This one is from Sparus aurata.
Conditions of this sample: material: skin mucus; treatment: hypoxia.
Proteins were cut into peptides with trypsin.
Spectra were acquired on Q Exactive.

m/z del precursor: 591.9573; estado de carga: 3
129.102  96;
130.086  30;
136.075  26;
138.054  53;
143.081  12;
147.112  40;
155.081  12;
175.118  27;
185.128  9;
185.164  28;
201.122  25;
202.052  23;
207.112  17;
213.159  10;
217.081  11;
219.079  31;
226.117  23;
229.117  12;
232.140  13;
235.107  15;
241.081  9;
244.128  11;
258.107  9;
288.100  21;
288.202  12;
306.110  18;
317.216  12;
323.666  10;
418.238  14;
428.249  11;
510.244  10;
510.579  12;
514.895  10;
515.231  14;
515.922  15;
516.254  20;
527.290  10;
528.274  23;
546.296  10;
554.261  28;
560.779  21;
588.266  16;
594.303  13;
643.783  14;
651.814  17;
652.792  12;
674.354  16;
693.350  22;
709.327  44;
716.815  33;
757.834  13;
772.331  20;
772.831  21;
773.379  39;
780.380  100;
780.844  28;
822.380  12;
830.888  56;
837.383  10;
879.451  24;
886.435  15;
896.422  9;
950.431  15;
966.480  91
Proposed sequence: IDKDDQEVDRNEGLK (near certain, 98%)
Mods: none | Formula: C72H120N22O30 | Bonds covered: 8 of 14 | From protein: small monomeric GTPase (RAB18, A0A671V167) | Position in protein: 124-138 | Measured neutral mass: 1772.850 Da | Residues whose order the peaks leave open: Q6-E12
Peak annotations:
y1-H2O+: 129.102
y14++: 830.888
y12++: 709.327
y1+: 147.112
y13++: 773.379
y1-NH3+: 130.086
y14+++: 554.261
a2+: 201.122
y13+++ isotope: 516.254
y11++: 651.814
y13+++: 515.922
b13++: 757.834
y10++: 594.303
y3+: 317.216
y14-NH3++: 822.380
b2+: 229.117
y4-H2O+: 428.249